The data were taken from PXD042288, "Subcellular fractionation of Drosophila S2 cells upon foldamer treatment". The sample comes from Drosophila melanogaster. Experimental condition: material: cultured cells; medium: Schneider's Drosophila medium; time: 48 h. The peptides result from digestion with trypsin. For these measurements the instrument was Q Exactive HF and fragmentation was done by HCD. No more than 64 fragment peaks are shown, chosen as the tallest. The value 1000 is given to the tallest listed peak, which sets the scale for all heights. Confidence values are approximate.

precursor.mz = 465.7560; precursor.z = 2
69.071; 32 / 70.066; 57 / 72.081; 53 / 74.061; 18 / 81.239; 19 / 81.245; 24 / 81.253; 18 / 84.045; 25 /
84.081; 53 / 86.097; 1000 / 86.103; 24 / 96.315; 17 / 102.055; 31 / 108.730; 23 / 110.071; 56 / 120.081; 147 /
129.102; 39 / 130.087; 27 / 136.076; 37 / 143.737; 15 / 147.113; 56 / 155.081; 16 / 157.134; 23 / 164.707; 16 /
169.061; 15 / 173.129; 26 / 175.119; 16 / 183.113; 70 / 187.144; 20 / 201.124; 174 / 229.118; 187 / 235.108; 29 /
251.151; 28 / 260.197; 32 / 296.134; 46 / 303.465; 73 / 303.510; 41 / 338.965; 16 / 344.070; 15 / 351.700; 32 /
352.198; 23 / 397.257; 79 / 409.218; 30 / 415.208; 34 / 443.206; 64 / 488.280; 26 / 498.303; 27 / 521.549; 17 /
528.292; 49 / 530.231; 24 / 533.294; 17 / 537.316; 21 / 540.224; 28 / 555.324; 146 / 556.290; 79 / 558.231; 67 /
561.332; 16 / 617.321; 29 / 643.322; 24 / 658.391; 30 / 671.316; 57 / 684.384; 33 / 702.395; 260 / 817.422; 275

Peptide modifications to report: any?
No.

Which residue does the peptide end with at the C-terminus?
K (lysine).

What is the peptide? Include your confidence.
IDFGTHIK
Reliability: 0.99

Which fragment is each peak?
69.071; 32 ? / 70.066; 57 ? / 72.081; 53 ? / 74.061; 18 immonium T / 81.239; 19 ? / 81.245; 24 ? / 81.253; 18 ? / 84.045; 25 ? /
84.081; 53 immonium K-NH3 / 86.097; 1000 immonium L/I / 86.103; 24 ? / 96.315; 17 ? / 102.055; 31 ? / 108.730; 23 ? / 110.071; 56 immonium H / 120.081; 147 immonium F /
129.102; 39 y1-H2O / 130.087; 27 y1-NH3 / 136.076; 37 ? / 143.737; 15 ? / 147.113; 56 y1 / 155.081; 16 ? / 157.134; 23 ? / 164.707; 16 ? /
169.061; 15 ? / 173.129; 26 ? / 175.119; 16 ? / 183.113; 70 ? / 187.144; 20 ? / 201.124; 174 a2 / 229.118; 187 b2 / 235.108; 29 ? /
251.151; 28 internal HI / 260.197; 32 y2 / 296.134; 46 internal GTH / 303.465; 73 ? / 303.510; 41 ? / 338.965; 16 ? / 344.070; 15 ? / 351.700; 32 y6²⁺ /
352.198; 23 internal THI / 397.257; 79 y3 / 409.218; 30 y7²⁺ / 415.208; 34 ? / 443.206; 64 internal FGTH / 488.280; 26 ? / 498.303; 27 y4 / 521.549; 17 ? /
528.292; 49 ? / 530.231; 24 ? / 533.294; 17 ? / 537.316; 21 y5-H2O / 540.224; 28 ? / 555.324; 146 y5 / 556.290; 79 ? / 558.231; 67 ? /
561.332; 16 ? / 617.321; 29 ? / 643.322; 24 a6 / 658.391; 30 ? / 671.316; 57 b6 / 684.384; 33 y6-H2O / 702.395; 260 y6 / 817.422; 275 y7

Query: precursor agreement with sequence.
Theory gives m/z 465.7558; the error is then +0.4 ppm.

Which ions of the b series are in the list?
b2 and b6.

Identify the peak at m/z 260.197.
m/z 260.197 is due to y2, that is, the last 2 residues (IK), charge 1+.

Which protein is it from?
Methionine aminopeptidase 2 (und, O61540), residues 220 to 227.